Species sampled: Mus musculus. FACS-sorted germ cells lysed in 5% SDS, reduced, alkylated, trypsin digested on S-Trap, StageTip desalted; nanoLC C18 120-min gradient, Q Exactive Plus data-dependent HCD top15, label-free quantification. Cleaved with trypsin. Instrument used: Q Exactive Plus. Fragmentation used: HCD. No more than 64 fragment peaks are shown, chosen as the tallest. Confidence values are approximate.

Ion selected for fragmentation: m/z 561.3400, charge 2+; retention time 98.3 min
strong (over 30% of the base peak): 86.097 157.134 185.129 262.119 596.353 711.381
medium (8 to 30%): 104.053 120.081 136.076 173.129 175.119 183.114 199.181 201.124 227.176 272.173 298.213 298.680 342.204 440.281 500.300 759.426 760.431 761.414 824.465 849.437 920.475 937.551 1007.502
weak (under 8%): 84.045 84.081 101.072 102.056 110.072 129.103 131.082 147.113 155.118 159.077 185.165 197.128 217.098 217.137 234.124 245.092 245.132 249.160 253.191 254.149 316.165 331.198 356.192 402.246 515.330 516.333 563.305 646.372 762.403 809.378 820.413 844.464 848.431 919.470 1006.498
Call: AILIDPQVPR [almost certain]
Mods: none | Chemical formula: C51H88N14O14 | Calculated monoisotopic mass: 1120.6604 Da | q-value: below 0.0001 | Taxon: Mus musculus | Observed mass: 1120.665 Da | Residues whose order the peaks leave open: A1-I2, P6-V8
Ion assignments: imm(L/I) at 86.097, y5 at 596.353, b2 at 185.129, a2 at 157.134, y6 at 711.381, b3 at 298.213, internal IL-CO at 199.181, y8 at 937.551, y7 at 824.465, y1 at 175.119, y2 at 272.173, internal IL at 227.176, internal LID at 342.204, y5++ at 298.680, imm(Q) at 101.072, y6++ at 356.192, imm(Q-NH3) at 84.045, internal VP at 197.128